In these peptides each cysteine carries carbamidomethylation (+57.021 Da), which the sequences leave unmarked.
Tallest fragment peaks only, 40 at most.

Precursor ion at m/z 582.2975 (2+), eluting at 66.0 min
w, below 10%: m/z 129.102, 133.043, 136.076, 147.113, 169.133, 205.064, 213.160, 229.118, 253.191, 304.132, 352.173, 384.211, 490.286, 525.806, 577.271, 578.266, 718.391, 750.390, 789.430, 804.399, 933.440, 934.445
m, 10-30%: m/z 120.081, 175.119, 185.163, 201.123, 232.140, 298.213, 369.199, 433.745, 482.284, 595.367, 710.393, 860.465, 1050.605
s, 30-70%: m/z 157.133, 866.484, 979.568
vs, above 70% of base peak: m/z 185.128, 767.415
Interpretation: M[+15.9949]GVAAVEALMR
Estimated confidence: 90%
Other contenders: none
Modified residues: oxidation on M1
Calculated monoisotopic mass: 1162.5839 Da
Mass error: -2.9 ppm
Matched intensity: 9%
Cleavages seen: 6 of 10
Source protein: ATP-dependent 6-phosphofructokinase (pfkA, H9UET0)
Measured neutral mass: 1162.580 Da
Residues whose order the peaks leave open: M1-G2, V6-E7, A8-M10
Identified fragments:
- y8, 860.465
- y1, 175.119
- y4, 490.286
- b3, 304.132
- b2, 205.064
- y7, 789.430
- y6, 718.391

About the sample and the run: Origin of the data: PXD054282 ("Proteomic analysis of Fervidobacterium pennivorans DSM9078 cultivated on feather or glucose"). Biological source: Fervidobacterium pennivorans DSM 9078. The sample: strain: DSM 9078; genome: CP003260. The protease here was trypsin. Spectra from Orbitrap Exploris 480.